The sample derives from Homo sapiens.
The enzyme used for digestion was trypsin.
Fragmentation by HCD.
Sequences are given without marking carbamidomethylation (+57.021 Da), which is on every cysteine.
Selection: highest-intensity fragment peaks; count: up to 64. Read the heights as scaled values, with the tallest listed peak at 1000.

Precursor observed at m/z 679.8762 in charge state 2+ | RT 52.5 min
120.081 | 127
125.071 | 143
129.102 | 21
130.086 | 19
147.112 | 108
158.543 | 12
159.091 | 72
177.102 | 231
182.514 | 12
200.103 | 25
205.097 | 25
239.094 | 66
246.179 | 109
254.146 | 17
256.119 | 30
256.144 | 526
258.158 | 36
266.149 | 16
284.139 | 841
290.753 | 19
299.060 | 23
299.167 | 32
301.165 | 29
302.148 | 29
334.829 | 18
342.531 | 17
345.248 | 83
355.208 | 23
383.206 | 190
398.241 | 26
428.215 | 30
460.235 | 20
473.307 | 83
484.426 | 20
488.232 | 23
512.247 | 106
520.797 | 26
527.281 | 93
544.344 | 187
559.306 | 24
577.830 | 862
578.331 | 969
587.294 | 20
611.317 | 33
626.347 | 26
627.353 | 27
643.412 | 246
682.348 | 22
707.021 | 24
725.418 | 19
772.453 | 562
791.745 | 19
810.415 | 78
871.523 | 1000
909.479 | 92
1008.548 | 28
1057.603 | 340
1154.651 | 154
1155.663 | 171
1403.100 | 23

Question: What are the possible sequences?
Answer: GFPWVEVAQVVK [firm, 99%]

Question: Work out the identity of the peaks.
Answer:
120.081 imm(F)
129.102 y1-H2O
130.086 y1-NH3
147.112 y1
159.091 imm(W)
177.102 a2
200.103 internal AQ
205.097 b2
246.179 y2
284.139 b3-H2O
302.148 b3
345.248 y3
383.206 internal PWV
398.241 internal VAQV
428.215 internal EVAQ
460.235 a4
473.307 y4
488.232 b4
512.247 internal PWVE
520.797 y9-NH3++
544.344 y5
577.830 y10++
578.331 y10++ isotope
587.294 b5
611.317 internal PWVEV
643.412 y6
772.453 y7
871.523 y8
1057.603 y9
1154.651 y10
1155.663 y10 isotope

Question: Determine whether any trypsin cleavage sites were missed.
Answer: Zero.

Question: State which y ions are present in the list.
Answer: y1, y2, y3, y4, y5, y6, y7, y8, y9 and y10.